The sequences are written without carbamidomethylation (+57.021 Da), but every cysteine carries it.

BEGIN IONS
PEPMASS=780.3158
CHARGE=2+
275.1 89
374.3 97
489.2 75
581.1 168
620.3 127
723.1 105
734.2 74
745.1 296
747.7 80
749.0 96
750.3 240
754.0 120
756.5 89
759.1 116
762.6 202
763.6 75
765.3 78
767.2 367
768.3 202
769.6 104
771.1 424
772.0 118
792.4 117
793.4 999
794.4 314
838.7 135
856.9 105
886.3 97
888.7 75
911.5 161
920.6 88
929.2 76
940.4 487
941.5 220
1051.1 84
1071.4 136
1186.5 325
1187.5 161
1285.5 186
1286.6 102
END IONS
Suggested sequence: NCVDMFPDYGDAR (confident, 99%)
Modified residues: only the fixed ones | Monoisotopic mass: 1558.6181 Da | Precursor mass error: -0.7 ppm | Cleavages seen: 6 of 12 | Observed mass: 1558.617 Da | Residues whose order the peaks leave open: N1-C2, P7-D8, Y9-R13
Matched peaks:
y5: 581.1
y7: 793.4
y8: 940.4
y9: 1071.4
y10: 1186.5
y11: 1285.5
b2: 275.1
b3: 374.3
b4: 489.2
b5: 620.3
b6: 767.2
b6-NH3: 750.3
parent-H2O(2+): 771.1
b6 13C: 768.3
y7 13C: 794.4
y8 13C: 941.5
y10 13C: 1187.5
y11 13C: 1286.6

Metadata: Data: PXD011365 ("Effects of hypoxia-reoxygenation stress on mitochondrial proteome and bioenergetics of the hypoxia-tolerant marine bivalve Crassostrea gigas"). The sample was prepared from Magallana gigas. Recorded for this sample: material: gill mitochondria; extract: phosphoprotein-enriched mitochondrial proteins. Protease used: trypsin. Fragment m/z values are accurate only to about 0.5.